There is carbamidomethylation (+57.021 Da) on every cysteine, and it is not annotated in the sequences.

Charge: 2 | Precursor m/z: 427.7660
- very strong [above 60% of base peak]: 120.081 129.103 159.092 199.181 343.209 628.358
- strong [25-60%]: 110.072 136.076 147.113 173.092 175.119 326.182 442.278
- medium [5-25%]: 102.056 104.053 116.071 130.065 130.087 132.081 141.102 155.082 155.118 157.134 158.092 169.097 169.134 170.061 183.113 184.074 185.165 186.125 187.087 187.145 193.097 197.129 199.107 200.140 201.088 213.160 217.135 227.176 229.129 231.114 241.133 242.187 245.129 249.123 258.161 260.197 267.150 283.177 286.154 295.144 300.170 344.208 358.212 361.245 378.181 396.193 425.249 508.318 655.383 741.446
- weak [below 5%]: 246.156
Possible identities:
1) LLWVPAR, very strong, 99%
Modifications: none; Chemical formula: C42H67N11O8; Error: +0.0 ppm; Intensity explained: 40%; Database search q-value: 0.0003; Order not fixed by the main ion series: none
Identified fragments:
175.119,y1
246.156,y2
343.209,y3
442.278,y4
628.358,y5
741.446,y6
227.176,b2
158.092,y1-NH3
229.129,y2-NH3
326.182,y3-NH3
425.249,y4-NH3
199.181,a2
159.092,imm. W

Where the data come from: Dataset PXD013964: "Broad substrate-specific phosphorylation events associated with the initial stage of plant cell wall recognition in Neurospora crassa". The biological material was derived from Neurospora crassa. Sample details: strain: FGSC 2489; genotype: wild type; medium: Vogel's salts, pre-grown on 2% sucrose; treatment: D-galacturonic acid + L-rhamnose; dose: 1 mM each; time: 2 minute. Cleaved with trypsin. Measured on Q Exactive.